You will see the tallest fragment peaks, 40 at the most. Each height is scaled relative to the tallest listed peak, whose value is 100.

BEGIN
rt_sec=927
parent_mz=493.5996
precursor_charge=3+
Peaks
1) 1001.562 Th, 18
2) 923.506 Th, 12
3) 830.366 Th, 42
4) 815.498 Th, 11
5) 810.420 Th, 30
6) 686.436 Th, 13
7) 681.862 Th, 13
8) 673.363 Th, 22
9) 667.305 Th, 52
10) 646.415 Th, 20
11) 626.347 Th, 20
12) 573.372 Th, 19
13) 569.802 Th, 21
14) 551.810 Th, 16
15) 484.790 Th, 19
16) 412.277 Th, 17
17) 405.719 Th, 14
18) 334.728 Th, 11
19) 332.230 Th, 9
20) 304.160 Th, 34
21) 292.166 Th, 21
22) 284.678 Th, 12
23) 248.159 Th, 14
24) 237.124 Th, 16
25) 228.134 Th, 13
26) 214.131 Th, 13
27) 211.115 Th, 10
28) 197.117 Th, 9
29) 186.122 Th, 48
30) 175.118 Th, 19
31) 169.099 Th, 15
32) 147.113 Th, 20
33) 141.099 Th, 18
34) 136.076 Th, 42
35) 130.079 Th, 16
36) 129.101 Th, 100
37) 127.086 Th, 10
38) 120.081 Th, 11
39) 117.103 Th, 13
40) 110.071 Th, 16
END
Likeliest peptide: NVYTGEEILQK[Carbamidomethyl]K
Confidence in the match: fair, 75%
Precursor neutral mass: 1477.777 Da
Fragment ions:
mz,ion
147.11,y1
332.23,y2
573.37,y4
815.50,y6
1001.56,y8
551.81,y9(2+)
129.10,y1-H2O
186.12,a2
136.08,immonium Y

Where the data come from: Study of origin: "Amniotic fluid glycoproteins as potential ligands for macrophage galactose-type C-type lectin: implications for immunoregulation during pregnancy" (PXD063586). The sample was taken from Homo sapiens. Recorded for this sample: material: amniotic fluid. Peptides were produced with trypsin as the protease. Source instrument: Orbitrap Exploris 480.